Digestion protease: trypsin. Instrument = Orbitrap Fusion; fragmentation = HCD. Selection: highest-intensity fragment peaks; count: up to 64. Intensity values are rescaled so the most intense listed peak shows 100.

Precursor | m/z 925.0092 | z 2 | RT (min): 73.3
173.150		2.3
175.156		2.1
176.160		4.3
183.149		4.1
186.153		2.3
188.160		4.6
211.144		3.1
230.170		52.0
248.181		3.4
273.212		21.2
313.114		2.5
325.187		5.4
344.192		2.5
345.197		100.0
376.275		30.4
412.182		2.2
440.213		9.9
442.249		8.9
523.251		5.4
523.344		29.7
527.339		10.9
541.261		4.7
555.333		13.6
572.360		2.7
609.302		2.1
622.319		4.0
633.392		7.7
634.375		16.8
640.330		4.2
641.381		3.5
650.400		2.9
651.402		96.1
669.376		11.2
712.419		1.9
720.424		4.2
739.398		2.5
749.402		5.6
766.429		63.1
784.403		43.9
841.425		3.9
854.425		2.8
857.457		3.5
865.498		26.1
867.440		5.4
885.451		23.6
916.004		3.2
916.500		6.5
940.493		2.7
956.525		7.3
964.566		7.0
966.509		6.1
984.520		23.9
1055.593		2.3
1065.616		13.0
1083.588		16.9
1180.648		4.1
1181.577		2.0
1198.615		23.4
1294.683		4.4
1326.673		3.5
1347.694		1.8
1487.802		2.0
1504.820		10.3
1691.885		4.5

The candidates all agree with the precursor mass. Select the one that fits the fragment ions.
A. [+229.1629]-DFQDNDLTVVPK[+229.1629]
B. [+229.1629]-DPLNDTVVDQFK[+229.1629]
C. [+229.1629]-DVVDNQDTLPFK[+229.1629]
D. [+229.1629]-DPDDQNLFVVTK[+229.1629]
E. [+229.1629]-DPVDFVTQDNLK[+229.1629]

Best fit: B
Matched b and y ions per candidate: 3 for A, 20 for B, 5 for C, 4 for D and 4 for E.

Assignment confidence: 99%
Assignments:
* 183.149 = internal-PL-CO
* 211.144 = internal-PL
* 230.170 = intact tag
* 325.187 = internal-PLN
* 345.197 = b1
* 376.275 = y1
* 440.213 = internal-PLND
* 442.249 = b2
* 523.344 = y2
* 527.339 = a3
* 541.261 = internal-PLNDT
* 555.333 = b3
* 633.392 = y3-H2O
* 634.375 = y3-NH3
* 640.330 = internal-PLNDTV
* 641.381 = a4
* 651.402 = y3
* 669.376 = b4
* 749.402 = y4-NH3
* 766.429 = y4
* 784.403 = b5
* 857.457 = a6
* 865.498 = y5
* 867.440 = b6-H2O
* 885.451 = b6
* 916.004 = precursor-H2O++
* 916.500 = precursor-NH3++
* 956.525 = a7
* 964.566 = y6
* 966.509 = b7-H2O
* 984.520 = b7
* 1055.593 = a8
* 1065.616 = y7
* 1083.588 = b8
* 1180.648 = y8
* 1198.615 = b9
* 1294.683 = y9
* 1326.673 = b10
* 1487.802 = y11-NH3
* 1504.820 = y11